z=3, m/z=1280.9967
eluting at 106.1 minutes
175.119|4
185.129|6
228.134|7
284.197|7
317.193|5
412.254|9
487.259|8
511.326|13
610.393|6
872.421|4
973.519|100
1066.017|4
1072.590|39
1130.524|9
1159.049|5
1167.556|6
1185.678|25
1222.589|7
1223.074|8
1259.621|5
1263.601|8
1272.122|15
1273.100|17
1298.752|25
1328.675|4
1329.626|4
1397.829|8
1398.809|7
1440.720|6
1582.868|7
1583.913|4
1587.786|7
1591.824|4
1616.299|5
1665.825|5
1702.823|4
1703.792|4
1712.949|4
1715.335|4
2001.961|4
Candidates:
- ALVQVVNC[Carbamidomethyl]N[Deamidated]GERVFDGELQEGQVLIVPQNFAVAAR - 75%
- ALVQVVN[Deamidated]C[Carbamidomethyl]NGERVFDGELQEGQVLIVPQNFAVAAR - 15%
Precursor neutral mass: 3839.968 Da
Annotated peaks (first sequence): 175.119 -> y1, 317.193 -> y3, 973.519 -> y9, 487.259 -> y9^2+, 1072.590 -> y10, 1185.678 -> y11, 1298.752 -> y12, 1397.829 -> y13, 1616.299 -> y29^2+, 1665.825 -> y30^2+, 1715.335 -> y31^2+, 185.129 -> b2, 284.197 -> b3, 412.254 -> b4, 511.326 -> b5, 610.393 -> b6, 1440.720 -> b13, 1587.786 -> b14, 1702.823 -> b15, 2001.961 -> b18, 1222.589 -> b22^2+, 1272.122 -> b23^2+, 1328.675 -> b24^2+, 1167.556 -> b11-H2O, 1263.601 -> b23-NH3^2+, 228.134 -> internal VQ

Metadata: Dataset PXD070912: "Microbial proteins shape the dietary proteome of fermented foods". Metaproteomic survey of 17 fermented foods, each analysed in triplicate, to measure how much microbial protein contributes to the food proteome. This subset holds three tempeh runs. Sample details: material: tempeh; extract: SDS lysate, S-Trap tryptic peptides. The sample was digested using trypsin. Fragmentation by HCD; spectra measured on Orbitrap Exploris 480.